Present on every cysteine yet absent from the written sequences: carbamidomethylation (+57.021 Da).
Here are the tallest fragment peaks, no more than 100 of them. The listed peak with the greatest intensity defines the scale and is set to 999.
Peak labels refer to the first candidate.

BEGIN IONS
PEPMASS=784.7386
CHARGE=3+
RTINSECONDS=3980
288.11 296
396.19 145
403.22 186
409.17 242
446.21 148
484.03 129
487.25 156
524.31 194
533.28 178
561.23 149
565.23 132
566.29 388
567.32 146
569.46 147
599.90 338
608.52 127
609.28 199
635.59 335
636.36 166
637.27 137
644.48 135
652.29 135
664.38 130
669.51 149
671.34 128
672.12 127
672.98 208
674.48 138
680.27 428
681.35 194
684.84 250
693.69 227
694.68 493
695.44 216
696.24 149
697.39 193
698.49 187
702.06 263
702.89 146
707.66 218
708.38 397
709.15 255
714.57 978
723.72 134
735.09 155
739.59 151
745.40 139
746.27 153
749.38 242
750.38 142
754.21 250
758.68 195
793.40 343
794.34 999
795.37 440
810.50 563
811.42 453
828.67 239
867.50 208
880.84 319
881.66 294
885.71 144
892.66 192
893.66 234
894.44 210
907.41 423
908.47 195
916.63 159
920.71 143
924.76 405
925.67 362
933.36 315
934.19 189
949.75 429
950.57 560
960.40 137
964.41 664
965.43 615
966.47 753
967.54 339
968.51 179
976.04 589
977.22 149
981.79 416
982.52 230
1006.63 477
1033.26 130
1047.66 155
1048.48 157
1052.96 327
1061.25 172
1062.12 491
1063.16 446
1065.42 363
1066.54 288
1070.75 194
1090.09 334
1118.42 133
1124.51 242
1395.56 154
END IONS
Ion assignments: 794.34 -> y6+ | 966.47 -> b9+ | 964.41 -> y8+ | 810.50 -> b7+ | 694.68 -> b13++ | 795.37 -> y6+ isotope | 680.27 -> y5+ | 907.41 -> y7+ | 566.29 -> y4+ | 1065.42 -> y9+ | 793.40 -> b7-NH3+ | 967.54 -> b9+ isotope | 599.90 -> b11-H2O++ | 933.36 -> y17++ | 288.11 -> y2+ | 1066.54 -> y9+ isotope | 828.67 -> y15++ | 693.69 -> y12++ | 867.50 -> b8+ | 609.28 -> b11++ | 908.47 -> y7+ isotope | 1070.75 -> y19++ | 681.35 -> y5+ isotope | 697.39 -> b6+ | 403.22 -> y3+ | 533.28 -> y9++ | 1048.48 -> y9-NH3+ | 487.25 -> b4+ | 567.32 -> y4+ isotope | 644.48 -> b12++ | 565.23 -> b10++
First choice: VLCNPIIGVYSATGLNNYDIR
Confidence: 0.99
Modifications: only the fixed ones | Calculated mass: 2351.1944 Da | Precursor mass error: -0.2 ppm | Intensity explained: 37% | Backbone bonds with an ion: 16 of 20 | Source protein: Carboxypeptidase (TCDM_09013, V5B6G6) | Precursor neutral mass: 2351.194 Da | Order not shown by the fragments: V1-L2, C3-N4, P5-I6, I20-R21

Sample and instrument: Derived from Trypanosoma cruzi Dm28c. Sample conditions: strain: Dm28c; genotype: wild type. Cleaved with trypsin. The instrument in this experiment was LTQ Orbitrap XL ETD. Fragment masses are of low resolution, good to about 0.5 m/z.